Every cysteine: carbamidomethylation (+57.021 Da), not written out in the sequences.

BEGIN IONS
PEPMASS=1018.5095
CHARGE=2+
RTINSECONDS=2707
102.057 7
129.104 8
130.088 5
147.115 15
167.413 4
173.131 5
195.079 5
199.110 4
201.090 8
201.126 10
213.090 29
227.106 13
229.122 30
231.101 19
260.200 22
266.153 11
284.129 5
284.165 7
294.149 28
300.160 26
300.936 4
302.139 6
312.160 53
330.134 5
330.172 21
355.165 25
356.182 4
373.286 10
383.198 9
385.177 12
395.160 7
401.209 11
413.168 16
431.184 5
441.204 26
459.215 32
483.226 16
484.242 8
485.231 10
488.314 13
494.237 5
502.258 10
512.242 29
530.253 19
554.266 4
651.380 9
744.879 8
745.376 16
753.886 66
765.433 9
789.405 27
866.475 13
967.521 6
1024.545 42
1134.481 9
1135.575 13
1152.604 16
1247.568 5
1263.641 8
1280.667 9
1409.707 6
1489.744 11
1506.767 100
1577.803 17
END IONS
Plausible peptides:
* ETVEAPEQQGTTNYDILK, 99%
Molecular formula: C87H138N22O34 | Calculated mass: 2034.9746 Da | Mass error: +14.7 ppm | Explained intensity: 82% | Bond coverage: 15 of 17 | Protein's organism: Brochothrix thermosphacta | Measured neutral mass: 2035.004 Da | Residues whose order the peaks leave open: E1-T2, T12-N13
Peak assignments: 147.12 = y1 +K | 260.20 = y2 +L | 373.29 = y3 +I | 488.31 = y4 +D | 651.38 = y5 +Y | 866.48 = y7 +TN | 967.52 = y8 +T | 1024.55 = y9 +G | 1152.60 = y10 +Q | 1280.67 = y11 +Q | 1409.71 = y12 +E | 1506.77 = y13 +P | 753.89 = y13 2+ | 1577.80 = y14 +A | 789.41 = y14 2+ | 231.10 = b2 +ET | 330.17 = b3 +V | 459.22 = b4 +E | 530.25 = b5 +A | 129.10 = y1-H2O | 130.09 = y1-NH3 | 1135.58 = y10-NH3 | 1263.64 = y11-NH3 | 1489.74 = y13-NH3 | 744.88 = y13-H2O 2+ | 745.38 = y13-NH3 2+ | 213.09 = b2-H2O | 312.16 = b3-H2O | 441.20 = b4-H2O | 512.24 = b5-H2O | 102.06 = a1 | 502.26 = a5 | 173.13 = internal TV-CO | 199.11 = internal PE-CO | 201.09 = internal EA | 201.13 = internal TV | 227.11 = internal PE | 229.12 = internal VE | 300.16 = internal VEA | 355.17 = internal PEQ | 401.21 = internal TVEA | 483.23 = internal PEQQ

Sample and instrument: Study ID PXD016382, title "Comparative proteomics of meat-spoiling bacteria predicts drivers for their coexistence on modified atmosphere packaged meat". Proteolysis: trypsin. Mass spectrometer Q Exactive HF-X, fragmentation HCD.